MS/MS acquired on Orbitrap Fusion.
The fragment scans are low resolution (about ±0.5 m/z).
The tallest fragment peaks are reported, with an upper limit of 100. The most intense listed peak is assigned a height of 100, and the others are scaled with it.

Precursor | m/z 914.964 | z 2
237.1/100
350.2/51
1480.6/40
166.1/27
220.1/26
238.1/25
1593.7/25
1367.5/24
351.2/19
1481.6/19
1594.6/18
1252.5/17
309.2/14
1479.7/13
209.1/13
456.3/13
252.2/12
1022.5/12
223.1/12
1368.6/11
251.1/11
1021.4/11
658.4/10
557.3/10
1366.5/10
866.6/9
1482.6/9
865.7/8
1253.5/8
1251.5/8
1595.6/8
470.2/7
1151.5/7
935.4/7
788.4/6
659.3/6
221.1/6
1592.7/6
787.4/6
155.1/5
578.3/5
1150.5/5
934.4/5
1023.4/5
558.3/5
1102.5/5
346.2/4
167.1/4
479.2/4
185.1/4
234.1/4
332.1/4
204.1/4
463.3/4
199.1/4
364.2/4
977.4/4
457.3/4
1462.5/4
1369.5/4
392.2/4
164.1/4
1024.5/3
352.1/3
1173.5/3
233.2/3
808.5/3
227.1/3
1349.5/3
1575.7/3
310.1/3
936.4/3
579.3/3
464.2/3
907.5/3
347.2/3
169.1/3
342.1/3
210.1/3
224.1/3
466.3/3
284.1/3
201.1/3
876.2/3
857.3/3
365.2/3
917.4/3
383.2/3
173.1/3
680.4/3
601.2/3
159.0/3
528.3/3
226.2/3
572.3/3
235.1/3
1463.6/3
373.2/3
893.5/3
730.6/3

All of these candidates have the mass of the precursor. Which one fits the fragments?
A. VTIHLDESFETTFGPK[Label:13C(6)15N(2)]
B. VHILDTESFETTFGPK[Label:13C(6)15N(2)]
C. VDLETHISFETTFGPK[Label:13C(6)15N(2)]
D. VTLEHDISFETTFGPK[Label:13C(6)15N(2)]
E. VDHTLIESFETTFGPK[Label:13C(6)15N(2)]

B

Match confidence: 0.99
Marked peaks:
m/z 155.1: y1
m/z 209.1: a2
m/z 234.1: y2-H2O
m/z 237.1: b2
m/z 252.2: y2
m/z 309.2: y3
m/z 332.1: b3-H2O
m/z 350.2: b3
m/z 456.3: y4
m/z 457.3: y4 13C
m/z 463.3: b4
m/z 557.3: y5
m/z 558.3: y5 13C
m/z 578.3: b5
m/z 658.4: y6
m/z 787.4: y7
m/z 808.5: b7
m/z 865.7: y15^2
m/z 917.4: y8-NH3
m/z 934.4: y8
m/z 1021.4: y9
m/z 1150.5: y10
m/z 1251.5: y11
m/z 1366.5: y12
m/z 1479.7: y13
m/z 1575.7: y14-NH3